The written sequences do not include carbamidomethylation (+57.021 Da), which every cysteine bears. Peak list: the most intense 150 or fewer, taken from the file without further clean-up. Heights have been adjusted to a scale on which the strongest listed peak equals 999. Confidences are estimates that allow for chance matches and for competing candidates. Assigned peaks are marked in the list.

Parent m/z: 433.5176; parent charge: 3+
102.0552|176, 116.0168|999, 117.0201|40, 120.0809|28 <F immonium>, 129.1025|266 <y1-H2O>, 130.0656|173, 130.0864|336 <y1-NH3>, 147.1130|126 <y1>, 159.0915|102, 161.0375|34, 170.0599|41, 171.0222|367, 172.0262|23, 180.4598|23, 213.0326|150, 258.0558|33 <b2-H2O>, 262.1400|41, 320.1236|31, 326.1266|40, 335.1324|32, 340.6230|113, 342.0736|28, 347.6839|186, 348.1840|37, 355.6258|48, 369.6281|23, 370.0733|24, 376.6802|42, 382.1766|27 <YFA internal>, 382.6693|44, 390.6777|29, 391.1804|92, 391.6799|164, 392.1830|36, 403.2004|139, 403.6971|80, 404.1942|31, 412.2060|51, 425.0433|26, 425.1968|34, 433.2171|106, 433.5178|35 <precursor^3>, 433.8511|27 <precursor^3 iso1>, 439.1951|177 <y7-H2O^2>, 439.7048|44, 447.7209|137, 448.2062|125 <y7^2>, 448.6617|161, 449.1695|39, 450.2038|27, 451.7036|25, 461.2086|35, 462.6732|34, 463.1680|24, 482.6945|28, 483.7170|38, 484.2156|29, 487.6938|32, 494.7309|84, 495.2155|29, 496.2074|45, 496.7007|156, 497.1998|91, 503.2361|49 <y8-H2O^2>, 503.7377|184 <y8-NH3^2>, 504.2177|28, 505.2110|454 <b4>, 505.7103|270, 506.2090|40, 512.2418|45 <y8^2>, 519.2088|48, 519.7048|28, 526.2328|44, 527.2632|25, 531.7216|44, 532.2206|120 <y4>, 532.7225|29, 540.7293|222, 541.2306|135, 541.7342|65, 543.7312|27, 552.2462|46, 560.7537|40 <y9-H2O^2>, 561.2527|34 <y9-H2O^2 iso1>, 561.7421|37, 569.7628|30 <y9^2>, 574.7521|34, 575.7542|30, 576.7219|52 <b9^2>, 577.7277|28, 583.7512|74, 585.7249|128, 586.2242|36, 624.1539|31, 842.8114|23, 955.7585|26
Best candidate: CDKTVYFAEK with a calcium ion in place of two protons (+37.947 Da) (unlocalised)
Certainty: high
Protein: Cysteine-rich protein 2 (Crip2, Q9DCT8); Location: 8-17; Taxon: Mus musculus; Neutral mass: 1297.531 Da

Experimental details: Biological source: Mus musculus. Conditions of this sample: strain: C57BL/6J; material: hippocampus; time: 7 days after status epilepticus induction. The protease used was trypsin. Spectrometer: Q Exactive.